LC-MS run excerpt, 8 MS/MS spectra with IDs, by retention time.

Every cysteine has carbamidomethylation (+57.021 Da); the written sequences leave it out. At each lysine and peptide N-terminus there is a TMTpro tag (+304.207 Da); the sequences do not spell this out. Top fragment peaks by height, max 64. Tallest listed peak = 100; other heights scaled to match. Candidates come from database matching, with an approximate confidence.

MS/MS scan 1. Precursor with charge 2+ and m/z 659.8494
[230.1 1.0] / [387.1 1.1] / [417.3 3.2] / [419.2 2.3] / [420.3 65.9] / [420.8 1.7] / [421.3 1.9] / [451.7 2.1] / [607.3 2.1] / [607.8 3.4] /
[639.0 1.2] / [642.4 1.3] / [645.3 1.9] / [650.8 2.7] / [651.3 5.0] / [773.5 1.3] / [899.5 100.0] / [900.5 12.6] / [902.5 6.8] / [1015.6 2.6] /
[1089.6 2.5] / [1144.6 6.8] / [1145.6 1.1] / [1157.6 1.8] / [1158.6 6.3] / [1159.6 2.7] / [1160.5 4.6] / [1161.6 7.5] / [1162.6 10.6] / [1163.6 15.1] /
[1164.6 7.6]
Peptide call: DPQQEIER
P(correct): 99%
Other contenders: none
Monoisotopic mass: 1317.6849 Da | Source protein: Uncharacterized protein (KY5_2432, A0A291Q6N6) | Position in protein: 371-378 | Protein's organism: Streptomyces formicae
Identified fragments: y3 417.3; b1 420.3; b3 645.3; parent-H2O 2+ 650.8; b4 773.5; y7 899.5; y7 13C 900.5; b5 902.5; b6 1015.6; b7 1144.6; b7 13C 1145.6

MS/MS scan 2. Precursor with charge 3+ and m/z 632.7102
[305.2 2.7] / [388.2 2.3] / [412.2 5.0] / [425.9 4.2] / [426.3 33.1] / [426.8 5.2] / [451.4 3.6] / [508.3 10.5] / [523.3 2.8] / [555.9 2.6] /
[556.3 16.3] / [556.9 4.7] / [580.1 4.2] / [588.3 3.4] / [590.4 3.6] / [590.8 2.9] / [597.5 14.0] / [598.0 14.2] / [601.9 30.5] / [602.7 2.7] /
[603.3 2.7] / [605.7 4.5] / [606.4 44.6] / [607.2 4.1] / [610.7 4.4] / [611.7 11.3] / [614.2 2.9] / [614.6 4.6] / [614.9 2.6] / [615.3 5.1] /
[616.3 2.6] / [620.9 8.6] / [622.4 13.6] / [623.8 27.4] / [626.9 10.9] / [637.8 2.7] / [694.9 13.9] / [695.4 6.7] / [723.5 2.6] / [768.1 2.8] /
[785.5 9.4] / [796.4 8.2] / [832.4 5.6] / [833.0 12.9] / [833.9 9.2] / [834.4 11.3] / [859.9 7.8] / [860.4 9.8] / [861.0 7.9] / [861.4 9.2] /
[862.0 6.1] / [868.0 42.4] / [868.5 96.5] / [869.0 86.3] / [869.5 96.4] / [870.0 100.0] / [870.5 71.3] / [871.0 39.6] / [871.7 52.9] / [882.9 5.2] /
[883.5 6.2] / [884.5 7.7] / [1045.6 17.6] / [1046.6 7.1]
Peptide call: GGKPYYNGK
P(correct): 90%
Other contenders: none
Monoisotopic mass: 1895.1087 Da | Source protein: Uncharacterized protein (KY5_3090, A0A291Q967) | Position in protein: 66-74 | Protein's organism: Streptomyces formicae
Identified fragments: b3 2+ 426.3; y1 451.4; y2 508.3; y6 2+ 523.3; b5 2+ 556.3; y3 622.4; parent-H2O 3+ 626.9; b6 2+ 637.8; b7 2+ 694.9; b8 2+ 723.5; y8 2+ 768.1; y4 785.5; b3-NH3 834.4; y6 1045.6; y6 13C 1046.6

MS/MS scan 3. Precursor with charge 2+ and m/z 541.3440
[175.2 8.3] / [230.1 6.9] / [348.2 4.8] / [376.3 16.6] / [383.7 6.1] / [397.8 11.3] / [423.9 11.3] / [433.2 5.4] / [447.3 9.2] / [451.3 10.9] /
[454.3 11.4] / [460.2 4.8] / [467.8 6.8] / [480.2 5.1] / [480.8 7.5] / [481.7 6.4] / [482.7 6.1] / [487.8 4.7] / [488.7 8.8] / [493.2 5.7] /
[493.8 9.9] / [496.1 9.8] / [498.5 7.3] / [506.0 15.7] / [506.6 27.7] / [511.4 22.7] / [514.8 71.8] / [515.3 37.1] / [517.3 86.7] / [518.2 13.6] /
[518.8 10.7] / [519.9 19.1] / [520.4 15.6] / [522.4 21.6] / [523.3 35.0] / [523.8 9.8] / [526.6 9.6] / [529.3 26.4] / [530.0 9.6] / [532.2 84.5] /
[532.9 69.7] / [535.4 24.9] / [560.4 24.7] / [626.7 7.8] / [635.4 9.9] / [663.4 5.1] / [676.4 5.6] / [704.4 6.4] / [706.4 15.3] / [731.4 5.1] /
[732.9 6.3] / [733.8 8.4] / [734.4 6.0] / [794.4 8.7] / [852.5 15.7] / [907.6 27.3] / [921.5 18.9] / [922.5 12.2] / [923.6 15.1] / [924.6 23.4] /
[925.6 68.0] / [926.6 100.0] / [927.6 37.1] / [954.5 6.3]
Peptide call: AALPHLR
P(correct): 99%
Other contenders: none
Monoisotopic mass: 1080.6729 Da | Source protein: 3-oxoacyl-[acyl-carrier protein] reductase (KY5_7981c, A0A291QMR7) | Position in protein: 125-131 | Protein's organism: Streptomyces formicae
Identified fragments: y1 175.2; a1 348.2; b1 376.3; b5 2+ 397.8; b2 447.3; b6 2+ 454.3; y4 522.4; parent-H2O 2+ 532.2; b3 560.4; y5 635.4; y6 706.4; b5 794.4; b6 907.6

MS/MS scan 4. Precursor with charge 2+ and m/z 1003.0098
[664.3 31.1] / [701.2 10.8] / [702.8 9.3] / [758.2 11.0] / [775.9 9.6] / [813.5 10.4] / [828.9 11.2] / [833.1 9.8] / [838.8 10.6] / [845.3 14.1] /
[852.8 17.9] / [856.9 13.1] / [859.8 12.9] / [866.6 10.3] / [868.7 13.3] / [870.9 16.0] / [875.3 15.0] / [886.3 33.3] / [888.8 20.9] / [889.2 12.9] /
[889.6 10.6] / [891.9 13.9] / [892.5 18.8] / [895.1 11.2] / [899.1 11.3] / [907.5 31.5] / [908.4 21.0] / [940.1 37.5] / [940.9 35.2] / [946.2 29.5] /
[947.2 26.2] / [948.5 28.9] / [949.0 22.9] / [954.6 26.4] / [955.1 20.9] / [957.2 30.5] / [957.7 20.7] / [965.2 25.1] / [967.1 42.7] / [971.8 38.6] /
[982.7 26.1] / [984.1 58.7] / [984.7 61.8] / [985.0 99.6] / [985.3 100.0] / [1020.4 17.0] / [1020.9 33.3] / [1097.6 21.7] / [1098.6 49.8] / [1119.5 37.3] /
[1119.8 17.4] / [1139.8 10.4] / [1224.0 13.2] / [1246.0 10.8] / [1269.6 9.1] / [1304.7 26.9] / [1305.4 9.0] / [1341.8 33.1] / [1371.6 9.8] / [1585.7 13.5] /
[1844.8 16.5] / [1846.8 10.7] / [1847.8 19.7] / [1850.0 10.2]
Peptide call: TVEGLAEDGQPSDVQR
P(correct): 90%
Other contenders: none
Monoisotopic mass: 2004.0085 Da | Source protein: Xanthine dehydrogenase iron-sulfur subunit (KY5_3099c, A0A291Q9E3) | Position in protein: 502-517 | Protein's organism: Streptomyces formicae
Identified fragments: y6 701.2; b6 875.3; y8 886.3; b8 1119.5; b10 1304.7; y13 1371.6; b13-H2O 1585.7

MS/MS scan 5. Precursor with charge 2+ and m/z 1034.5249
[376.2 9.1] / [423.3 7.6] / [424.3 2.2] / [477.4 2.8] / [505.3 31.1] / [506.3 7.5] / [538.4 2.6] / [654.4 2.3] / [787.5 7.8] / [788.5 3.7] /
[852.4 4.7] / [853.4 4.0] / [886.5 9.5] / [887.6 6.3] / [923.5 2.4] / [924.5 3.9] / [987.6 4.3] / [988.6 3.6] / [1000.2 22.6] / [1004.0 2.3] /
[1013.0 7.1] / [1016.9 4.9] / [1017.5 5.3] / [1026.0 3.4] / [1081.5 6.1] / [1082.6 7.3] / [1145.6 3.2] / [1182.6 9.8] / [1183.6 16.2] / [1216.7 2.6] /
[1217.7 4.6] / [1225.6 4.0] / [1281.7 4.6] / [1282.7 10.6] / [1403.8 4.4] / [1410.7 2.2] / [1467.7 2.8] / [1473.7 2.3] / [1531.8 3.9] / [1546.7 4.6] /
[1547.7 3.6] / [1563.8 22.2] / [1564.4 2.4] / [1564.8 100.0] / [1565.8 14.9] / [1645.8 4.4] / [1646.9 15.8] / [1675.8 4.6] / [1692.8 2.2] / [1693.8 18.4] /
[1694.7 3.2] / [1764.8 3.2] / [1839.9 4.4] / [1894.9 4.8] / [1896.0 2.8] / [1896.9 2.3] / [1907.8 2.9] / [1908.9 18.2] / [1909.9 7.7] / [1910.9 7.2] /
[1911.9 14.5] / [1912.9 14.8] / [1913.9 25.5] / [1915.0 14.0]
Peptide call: AEPGQVTGTAWQDFTR
P(correct): 99%
Other contenders: none
Monoisotopic mass: 2067.0346 Da | Source protein: ABC alpha-glucoside transporter, inner membrane subunit AglF (KY5_3137, A0A291Q9J9) | Position in protein: 222-237 | Protein's organism: Streptomyces formicae
Identified fragments: b1 376.2; y3 423.3; y3 13C 424.3; a2 477.4; b2 505.3; b2 13C 506.3; y4 538.4; b5 787.5; b5 13C 788.5; y6 852.4; b6 886.5; b6 13C 887.6; y7 923.5; b7 987.6; y9 1081.5; b9 1145.6; y10 1182.6; b10 1216.7; y11 1281.7; y14-NH3 1546.7; y14-NH3 13C 1547.7; y14 1563.8; b13 1645.8; y15-NH3 1675.8; y15 1692.8; a14 1764.8

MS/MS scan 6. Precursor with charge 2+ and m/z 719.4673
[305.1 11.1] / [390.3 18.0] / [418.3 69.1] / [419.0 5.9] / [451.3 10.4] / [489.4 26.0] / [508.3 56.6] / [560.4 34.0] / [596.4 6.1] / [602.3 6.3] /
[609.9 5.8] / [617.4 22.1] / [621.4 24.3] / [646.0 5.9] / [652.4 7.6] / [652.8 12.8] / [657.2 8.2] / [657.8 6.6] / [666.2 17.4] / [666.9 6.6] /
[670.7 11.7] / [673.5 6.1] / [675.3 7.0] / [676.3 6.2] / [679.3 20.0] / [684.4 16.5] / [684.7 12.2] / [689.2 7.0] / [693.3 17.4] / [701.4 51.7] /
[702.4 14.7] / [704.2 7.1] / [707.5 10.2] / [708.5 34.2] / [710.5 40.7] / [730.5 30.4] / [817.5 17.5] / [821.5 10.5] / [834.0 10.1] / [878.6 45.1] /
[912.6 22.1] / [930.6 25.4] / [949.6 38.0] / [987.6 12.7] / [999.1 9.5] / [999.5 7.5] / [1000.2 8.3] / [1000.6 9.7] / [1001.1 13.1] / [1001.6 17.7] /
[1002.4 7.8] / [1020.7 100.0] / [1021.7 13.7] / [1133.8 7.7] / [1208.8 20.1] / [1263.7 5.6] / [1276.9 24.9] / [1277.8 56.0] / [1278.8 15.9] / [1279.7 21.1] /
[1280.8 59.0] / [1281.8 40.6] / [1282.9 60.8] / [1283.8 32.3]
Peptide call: IAAGLSLGK
P(correct): 99%
Other contenders: none
Monoisotopic mass: 1436.9212 Da | Source protein: Uncharacterized protein (KY5_3167c, A0A291Q9M7) | Position in protein: 103-111 | Protein's organism: Streptomyces formicae
Identified fragments: a1 390.3; b1 418.3; y1 451.3; b2 489.4; y2 508.3; b3 560.4; b4 617.4; y3 621.4; y4 708.5; parent-H2O 2+ 710.5; b5 730.5; b6 817.5; y5 821.5; y6 878.6; b7-H2O 912.6; b7 930.6; y7 949.6; b8 987.6; y8 1020.7; y8 13C 1021.7

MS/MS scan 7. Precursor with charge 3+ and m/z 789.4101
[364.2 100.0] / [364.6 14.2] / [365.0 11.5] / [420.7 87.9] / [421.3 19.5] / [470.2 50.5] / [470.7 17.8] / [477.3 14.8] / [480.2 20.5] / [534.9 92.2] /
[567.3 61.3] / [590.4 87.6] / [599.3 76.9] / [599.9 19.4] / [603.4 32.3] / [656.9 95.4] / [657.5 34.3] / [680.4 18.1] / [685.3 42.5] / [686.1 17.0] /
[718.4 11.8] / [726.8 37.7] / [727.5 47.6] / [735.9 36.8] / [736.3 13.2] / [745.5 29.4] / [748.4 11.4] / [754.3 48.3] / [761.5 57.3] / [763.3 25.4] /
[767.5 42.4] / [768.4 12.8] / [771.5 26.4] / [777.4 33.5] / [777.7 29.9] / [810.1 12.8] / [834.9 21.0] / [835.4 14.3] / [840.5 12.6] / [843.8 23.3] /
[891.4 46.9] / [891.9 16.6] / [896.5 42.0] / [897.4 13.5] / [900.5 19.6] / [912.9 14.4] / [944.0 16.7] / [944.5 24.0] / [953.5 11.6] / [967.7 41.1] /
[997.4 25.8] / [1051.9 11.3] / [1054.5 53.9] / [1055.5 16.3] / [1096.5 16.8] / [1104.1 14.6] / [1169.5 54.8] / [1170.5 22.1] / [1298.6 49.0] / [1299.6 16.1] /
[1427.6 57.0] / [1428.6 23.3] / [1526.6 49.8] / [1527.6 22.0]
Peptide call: TALHIVEEDGTESLSSFAR
P(correct): 99%
Other contenders: none
Monoisotopic mass: 2365.2086 Da | Source protein: Acetyl-coenzyme A synthetase (KY5_6513, A0A291QII7) | Position in protein: 58-76 | Protein's organism: Streptomyces formicae
Identified fragments: b4 2+ 364.2; b5 2+ 420.7; b6 2+ 470.2; b2 477.3; y4 480.2; b7 2+ 534.9; y5 567.3; b3 590.4; b8 2+ 599.3; b9 2+ 656.9; y6 680.4; b10 2+ 685.3; b4 727.5; b11 2+ 735.9; y7 767.5; y7 13C 768.4; b13-H2O 2+ 834.9; b5 840.5; b13 2+ 843.8; y8 896.5; y8 13C 897.4; b14 2+ 900.5; b15 2+ 944.5; y9 997.4; y10 1054.5; y10 13C 1055.5; b18 2+ 1096.5; y11 1169.5; y11 13C 1170.5; y12 1298.6; y12 13C 1299.6; y13 1427.6; y13 13C 1428.6; y14 1526.6; y14 13C 1527.6

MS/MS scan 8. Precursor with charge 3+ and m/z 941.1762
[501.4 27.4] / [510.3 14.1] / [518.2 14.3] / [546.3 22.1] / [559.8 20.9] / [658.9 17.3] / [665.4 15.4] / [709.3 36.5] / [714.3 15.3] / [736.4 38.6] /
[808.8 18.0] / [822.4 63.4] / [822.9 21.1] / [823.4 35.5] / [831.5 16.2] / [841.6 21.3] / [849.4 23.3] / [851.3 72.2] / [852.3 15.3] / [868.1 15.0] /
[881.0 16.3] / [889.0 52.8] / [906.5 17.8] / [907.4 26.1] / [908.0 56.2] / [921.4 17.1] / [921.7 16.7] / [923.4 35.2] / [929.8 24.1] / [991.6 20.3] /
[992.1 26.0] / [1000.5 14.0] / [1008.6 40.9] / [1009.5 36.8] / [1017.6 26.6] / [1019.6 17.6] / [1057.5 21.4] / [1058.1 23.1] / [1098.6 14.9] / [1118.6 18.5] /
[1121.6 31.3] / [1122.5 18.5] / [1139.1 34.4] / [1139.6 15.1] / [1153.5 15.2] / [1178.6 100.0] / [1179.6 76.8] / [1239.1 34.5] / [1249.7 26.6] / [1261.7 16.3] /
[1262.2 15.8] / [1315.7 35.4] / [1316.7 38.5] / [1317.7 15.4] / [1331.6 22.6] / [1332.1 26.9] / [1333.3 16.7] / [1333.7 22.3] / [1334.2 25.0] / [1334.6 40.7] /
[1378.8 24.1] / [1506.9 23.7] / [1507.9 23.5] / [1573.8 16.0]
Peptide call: NVFALTSVLEQHGLSVLYAENGR
P(correct): 99%
Other contenders: none
Monoisotopic mass: 2820.5095 Da
Identified fragments: b2 518.2; y5 546.3; b3 665.4; y6 709.3; b4 736.4; y7 822.4; b12 2+ 822.9; b5-H2O 831.5; b5 849.4; b13 2+ 851.3; b14 2+ 907.4; y8 921.4; b16 2+ 1000.5; y9 1008.6; b7-H2O 1019.6; b8-H2O 1118.6; y10 1121.6; y10 13C 1122.5; b18 2+ 1139.1; y11 1178.6; y11 13C 1179.6; b20 2+ 1239.1; b9 1249.7; y12 1315.7; b10 1378.8; b11 1506.9; b11 13C 1507.9

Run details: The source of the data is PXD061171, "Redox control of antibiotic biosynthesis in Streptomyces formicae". Sample from Streptomyces formicae. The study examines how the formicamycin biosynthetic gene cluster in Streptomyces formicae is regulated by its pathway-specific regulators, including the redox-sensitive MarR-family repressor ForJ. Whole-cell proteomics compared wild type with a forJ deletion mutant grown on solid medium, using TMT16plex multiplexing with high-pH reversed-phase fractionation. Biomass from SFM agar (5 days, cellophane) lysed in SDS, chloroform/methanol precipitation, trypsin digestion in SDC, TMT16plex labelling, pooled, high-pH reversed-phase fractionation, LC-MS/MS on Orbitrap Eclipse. Protease for the digest: trypsin. Run on Orbitrap Eclipse, fragmented with CID. Fragment masses are of low resolution, good to about 0.5 m/z.